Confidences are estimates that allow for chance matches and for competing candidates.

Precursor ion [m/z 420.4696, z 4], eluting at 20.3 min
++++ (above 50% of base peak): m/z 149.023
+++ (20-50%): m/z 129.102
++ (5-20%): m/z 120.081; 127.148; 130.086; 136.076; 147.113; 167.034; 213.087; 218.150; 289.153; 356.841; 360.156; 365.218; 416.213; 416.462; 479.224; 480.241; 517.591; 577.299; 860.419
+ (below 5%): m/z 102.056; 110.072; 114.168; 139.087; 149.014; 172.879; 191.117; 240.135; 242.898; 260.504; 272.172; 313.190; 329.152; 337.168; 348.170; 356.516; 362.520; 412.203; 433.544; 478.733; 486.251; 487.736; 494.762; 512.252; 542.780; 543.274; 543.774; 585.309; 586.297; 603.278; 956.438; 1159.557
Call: KYGRPEEKNPDFAK
Confidence: 99%
Other contenders: none close
Modified residues: none
Precursor mass error: +1.1 ppm
Share of listed intensity explained: 49%
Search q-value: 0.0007
Stretches of unproven order: Y2-E7
What each peak is:
129.10: y1-H2O
577.30: y5
289.15: y5++
416.21: p-NH3++++
416.46: p-NH3++++ 13C
136.08: immonium Y
147.11: y1
517.59: y13+++
480.24: y4
365.22: y3
120.08: immonium F
130.09: y1-NH3
360.16: int(PDF)
860.42: b7
218.15: y2
543.77: b9-NH3++ 13C
494.76: b8++
585.31: b5-NH3
486.25: b8-NH3++
543.27: b9-NH3++
337.17: y6-H2O++
102.06: immonium E
542.78: b9-H2O++

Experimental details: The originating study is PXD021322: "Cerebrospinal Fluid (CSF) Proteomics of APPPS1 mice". The origin of the sample is Mus musculus. Sample details: material: cerebrospinal fluid; time: adult. The peptides result from digestion with trypsin. Instrument and fragmentation method: Q Exactive, HCD.